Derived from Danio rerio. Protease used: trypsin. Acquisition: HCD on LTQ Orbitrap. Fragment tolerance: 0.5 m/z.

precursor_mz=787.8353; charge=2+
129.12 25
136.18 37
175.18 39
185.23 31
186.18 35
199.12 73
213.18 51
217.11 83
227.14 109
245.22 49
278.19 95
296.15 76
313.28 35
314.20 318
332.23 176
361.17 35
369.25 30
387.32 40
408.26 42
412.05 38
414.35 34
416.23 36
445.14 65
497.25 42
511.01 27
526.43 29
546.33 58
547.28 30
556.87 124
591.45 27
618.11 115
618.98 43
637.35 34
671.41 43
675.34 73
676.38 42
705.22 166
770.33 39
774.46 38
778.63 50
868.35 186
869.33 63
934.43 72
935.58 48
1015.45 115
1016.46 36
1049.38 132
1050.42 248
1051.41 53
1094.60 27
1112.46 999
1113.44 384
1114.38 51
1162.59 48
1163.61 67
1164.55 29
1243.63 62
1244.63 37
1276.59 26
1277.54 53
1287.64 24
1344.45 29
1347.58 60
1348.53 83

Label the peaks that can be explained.
136.18 imm(Y) | 175.18 y1 | 213.18 b2-18 | 314.20 b3-18 | 332.23 b3 | 445.14 b4-18 | 556.87 y9(2+) | 618.11 y5 | 618.98 y5 13C | 705.22 y6 | 868.35 y7 | 869.33 y7 13C | 1015.45 y8 | 1016.46 y8 13C | 1094.60 y9-18 | 1112.46 y9 | 1113.44 y9 13C | 1243.63 y10 | 1244.63 y10 13C | 1344.45 y11

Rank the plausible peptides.
ETTMPFYSPDAC(cam)R
Est. probability: 0.99

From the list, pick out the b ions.
b3.